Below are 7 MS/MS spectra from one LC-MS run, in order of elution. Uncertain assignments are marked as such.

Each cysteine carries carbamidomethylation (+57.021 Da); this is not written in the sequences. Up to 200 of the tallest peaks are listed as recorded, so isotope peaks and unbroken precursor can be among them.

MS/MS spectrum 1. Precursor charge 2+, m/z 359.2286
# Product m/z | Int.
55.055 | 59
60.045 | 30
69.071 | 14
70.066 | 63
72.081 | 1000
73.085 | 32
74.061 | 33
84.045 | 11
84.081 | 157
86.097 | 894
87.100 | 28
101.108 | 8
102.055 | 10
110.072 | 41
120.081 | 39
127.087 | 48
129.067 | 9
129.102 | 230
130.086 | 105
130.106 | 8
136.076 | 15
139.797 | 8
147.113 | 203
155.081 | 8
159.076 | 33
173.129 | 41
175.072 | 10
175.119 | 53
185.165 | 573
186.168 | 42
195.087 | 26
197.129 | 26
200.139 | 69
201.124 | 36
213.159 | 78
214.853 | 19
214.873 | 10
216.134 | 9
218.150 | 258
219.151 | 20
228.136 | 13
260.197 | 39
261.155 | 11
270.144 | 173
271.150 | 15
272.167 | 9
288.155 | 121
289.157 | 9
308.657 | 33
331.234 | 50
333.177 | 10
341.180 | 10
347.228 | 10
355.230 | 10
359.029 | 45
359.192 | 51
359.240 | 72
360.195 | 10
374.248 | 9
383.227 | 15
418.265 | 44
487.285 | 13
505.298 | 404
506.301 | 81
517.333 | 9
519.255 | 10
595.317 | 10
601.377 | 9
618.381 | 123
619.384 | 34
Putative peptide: VLSSIAK (95%)
Modified residues: none
Theoretical neutral mass: 716.4432 Da
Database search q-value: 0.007
Taxon: Dreissena polymorpha
Assigned peaks:
ion	m/z
imm S	60.045
imm V	72.081
imm V M+1	73.085
imm K-NH3	84.081
imm L/I	86.097
imm L/I M+1	87.100
imm K	101.108
y1-H2O	129.102
y1-NH3	130.086
y1-H2O M+1	130.106
y1	147.113
SS internal	175.072
a2	185.165
a2 M+1	186.168
y2-H2O	200.139
y2-NH3	201.124
b2	213.159
y2	218.150
y2 M+1	219.151
LSS-H2O internal	270.144
LSS-H2O internal M+1	271.150
LSS internal	288.155
LSS internal M+1	289.157
y3	331.234
SSIA internal	359.192
SSIA internal M+1	360.195
y4	418.265
y5-H2O	487.285
y5	505.298
y5 M+1	506.301
y6	618.381
y6 M+1	619.384

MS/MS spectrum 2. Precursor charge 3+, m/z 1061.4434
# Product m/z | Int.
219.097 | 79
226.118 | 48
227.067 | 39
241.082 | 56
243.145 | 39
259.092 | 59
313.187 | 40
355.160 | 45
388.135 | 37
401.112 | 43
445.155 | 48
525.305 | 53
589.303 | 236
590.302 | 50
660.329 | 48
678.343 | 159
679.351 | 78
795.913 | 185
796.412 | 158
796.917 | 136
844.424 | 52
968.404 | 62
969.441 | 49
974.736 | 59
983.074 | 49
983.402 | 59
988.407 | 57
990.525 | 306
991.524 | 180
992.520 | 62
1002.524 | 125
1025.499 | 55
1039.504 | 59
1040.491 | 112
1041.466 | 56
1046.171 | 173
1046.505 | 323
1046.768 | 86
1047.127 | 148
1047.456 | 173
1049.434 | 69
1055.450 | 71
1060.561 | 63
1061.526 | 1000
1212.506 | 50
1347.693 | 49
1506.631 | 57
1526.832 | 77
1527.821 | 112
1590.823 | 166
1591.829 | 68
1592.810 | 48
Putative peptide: no confident match

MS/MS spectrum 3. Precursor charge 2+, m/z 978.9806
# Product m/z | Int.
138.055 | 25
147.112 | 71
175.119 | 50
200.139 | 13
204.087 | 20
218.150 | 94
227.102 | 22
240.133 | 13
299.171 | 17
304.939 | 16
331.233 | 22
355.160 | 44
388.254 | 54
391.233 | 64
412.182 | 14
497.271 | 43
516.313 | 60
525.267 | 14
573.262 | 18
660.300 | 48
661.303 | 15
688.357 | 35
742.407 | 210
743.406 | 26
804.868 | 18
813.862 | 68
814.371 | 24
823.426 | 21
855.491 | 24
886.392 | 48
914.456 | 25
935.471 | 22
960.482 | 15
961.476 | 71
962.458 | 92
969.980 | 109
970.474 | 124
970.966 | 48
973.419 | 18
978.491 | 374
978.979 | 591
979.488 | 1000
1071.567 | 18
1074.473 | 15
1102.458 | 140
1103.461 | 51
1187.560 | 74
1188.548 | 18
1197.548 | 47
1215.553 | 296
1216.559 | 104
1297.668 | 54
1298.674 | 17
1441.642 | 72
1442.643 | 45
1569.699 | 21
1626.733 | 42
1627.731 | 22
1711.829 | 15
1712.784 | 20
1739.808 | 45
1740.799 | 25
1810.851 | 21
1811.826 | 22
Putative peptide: no confident match

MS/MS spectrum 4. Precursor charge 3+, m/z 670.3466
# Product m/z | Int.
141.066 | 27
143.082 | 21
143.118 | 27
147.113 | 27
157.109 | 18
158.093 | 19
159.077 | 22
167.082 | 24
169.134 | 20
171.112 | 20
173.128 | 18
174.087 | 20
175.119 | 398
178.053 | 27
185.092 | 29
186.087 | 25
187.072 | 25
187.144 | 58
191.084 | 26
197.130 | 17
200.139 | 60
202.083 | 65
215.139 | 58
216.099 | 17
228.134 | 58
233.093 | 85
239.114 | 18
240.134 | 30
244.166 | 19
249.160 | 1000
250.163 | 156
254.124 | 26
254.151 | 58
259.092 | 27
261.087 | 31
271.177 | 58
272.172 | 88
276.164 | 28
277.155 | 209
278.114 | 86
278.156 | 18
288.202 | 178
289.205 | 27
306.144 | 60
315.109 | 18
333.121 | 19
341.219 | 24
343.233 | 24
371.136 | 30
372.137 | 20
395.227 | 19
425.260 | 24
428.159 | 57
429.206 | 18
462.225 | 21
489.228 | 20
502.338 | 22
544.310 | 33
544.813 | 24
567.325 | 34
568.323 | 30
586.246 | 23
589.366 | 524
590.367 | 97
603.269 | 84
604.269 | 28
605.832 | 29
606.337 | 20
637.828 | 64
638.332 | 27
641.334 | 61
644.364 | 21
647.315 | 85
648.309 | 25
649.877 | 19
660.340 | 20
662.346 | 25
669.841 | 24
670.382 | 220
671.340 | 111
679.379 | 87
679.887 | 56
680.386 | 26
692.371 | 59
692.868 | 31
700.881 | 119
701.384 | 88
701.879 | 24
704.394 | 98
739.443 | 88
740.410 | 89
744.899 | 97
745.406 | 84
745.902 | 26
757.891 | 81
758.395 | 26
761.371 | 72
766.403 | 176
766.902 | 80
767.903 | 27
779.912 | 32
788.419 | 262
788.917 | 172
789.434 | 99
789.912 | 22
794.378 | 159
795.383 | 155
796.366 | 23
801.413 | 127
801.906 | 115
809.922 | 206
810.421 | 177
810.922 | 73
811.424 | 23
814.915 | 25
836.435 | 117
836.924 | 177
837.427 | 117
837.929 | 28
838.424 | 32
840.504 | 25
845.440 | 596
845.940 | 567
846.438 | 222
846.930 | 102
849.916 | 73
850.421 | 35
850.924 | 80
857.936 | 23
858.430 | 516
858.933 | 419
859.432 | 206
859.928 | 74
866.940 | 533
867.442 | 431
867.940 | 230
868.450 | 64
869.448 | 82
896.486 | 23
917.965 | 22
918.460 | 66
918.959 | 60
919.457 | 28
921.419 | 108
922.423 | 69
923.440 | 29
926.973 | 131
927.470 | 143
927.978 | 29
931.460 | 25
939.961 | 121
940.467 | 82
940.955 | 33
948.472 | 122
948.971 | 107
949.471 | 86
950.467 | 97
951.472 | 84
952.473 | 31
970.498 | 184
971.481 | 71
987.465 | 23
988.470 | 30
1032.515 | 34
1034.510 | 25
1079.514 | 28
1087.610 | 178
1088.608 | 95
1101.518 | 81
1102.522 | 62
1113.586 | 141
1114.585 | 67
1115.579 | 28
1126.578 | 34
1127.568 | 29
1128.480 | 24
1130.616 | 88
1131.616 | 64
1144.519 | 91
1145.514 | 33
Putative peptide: not identified

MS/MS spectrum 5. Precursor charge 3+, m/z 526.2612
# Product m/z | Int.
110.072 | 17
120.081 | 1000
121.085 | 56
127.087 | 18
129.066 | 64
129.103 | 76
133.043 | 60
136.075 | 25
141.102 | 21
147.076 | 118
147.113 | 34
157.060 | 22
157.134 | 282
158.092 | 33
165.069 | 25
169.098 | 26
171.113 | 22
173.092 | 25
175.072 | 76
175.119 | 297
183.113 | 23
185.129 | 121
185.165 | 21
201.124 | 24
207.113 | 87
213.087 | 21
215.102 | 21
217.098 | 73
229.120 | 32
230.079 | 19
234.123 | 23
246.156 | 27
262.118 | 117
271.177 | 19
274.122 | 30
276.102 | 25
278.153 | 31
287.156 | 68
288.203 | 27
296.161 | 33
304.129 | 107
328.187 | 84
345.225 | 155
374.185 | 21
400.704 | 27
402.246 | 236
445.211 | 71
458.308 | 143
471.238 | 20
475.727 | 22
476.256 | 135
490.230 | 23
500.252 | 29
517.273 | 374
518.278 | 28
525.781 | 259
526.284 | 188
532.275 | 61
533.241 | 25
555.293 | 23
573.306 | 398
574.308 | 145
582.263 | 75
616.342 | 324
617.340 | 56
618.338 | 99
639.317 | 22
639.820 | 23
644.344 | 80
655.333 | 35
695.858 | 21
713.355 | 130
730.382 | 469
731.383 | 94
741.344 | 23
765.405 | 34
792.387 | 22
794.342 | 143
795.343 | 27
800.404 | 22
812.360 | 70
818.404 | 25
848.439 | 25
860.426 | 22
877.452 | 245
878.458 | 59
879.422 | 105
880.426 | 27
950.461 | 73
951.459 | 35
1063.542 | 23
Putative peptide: unidentified
Several fragments fit a peptide of similar m/z: M[Oxidation]QKEITALAPPTMK [z=3] - y1 147.113, b2 276.102, y2 278.153, y4 476.256, b4 533.241, y5 573.306, y6 644.344, b7 818.404

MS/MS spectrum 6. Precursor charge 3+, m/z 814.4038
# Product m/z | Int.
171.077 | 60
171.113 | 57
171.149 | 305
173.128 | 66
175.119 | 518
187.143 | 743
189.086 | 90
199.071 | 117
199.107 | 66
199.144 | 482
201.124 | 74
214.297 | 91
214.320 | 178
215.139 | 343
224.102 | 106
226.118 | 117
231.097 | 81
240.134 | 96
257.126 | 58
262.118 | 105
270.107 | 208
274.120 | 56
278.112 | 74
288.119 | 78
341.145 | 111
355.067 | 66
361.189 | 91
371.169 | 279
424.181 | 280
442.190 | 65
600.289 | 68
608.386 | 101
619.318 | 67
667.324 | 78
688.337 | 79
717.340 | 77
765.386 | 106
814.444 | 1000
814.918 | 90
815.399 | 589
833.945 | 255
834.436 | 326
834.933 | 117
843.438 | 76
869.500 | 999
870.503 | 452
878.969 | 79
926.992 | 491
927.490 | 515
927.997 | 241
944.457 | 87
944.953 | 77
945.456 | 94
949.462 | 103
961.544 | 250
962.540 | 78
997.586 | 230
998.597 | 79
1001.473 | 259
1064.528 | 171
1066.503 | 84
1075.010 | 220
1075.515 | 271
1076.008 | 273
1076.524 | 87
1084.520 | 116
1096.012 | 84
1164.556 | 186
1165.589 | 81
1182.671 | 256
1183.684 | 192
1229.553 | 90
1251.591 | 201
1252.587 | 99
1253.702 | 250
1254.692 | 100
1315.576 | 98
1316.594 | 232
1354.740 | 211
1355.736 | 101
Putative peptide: unidentified

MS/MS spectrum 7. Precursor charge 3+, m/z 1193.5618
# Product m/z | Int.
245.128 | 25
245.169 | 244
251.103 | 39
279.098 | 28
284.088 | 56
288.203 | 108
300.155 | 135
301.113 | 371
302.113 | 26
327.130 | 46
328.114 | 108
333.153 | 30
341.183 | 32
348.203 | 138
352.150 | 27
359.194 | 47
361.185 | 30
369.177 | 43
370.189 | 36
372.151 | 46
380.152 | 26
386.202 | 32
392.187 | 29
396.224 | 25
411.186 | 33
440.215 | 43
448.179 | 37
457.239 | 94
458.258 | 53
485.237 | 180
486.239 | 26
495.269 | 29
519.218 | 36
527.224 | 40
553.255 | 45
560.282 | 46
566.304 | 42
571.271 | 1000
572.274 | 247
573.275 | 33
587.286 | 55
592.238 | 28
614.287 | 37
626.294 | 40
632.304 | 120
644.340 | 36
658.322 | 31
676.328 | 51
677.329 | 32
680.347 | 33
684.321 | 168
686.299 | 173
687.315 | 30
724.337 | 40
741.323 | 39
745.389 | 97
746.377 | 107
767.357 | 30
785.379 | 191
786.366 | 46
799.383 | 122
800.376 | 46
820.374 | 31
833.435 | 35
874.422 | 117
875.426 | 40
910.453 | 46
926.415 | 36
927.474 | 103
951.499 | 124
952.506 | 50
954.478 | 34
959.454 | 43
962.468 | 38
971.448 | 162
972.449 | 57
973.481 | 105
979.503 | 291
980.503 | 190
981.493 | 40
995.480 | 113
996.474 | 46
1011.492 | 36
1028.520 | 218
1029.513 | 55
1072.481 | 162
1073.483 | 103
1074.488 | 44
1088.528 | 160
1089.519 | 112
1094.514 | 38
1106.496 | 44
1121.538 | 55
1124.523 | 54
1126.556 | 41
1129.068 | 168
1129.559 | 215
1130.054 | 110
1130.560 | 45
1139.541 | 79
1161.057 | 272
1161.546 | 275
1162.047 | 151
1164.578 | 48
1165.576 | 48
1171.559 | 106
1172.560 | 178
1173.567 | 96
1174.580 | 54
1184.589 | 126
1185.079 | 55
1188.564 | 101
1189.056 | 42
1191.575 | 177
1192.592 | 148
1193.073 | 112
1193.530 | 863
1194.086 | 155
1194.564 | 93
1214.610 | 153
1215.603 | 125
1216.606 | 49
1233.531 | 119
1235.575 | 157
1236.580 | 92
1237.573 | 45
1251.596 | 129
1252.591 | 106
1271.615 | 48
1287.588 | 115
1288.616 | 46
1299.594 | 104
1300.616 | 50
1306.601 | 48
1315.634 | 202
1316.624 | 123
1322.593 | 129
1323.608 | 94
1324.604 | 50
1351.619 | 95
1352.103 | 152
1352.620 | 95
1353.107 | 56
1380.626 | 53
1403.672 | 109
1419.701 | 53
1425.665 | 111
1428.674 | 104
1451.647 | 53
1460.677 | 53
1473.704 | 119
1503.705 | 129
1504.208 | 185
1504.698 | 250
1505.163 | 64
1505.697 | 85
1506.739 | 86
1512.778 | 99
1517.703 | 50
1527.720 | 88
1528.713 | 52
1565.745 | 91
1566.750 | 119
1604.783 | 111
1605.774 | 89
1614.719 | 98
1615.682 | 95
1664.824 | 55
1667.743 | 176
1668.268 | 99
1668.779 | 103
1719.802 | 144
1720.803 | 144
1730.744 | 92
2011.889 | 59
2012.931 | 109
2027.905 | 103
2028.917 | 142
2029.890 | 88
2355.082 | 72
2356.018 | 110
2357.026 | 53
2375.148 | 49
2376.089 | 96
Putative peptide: no confident match

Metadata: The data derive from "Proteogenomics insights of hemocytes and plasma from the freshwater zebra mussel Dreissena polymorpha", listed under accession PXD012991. Source organism: Dreissena polymorpha. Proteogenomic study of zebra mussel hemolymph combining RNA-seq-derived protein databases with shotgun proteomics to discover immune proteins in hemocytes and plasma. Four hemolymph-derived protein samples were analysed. Digestion protease: trypsin. Acquired on Q Exactive.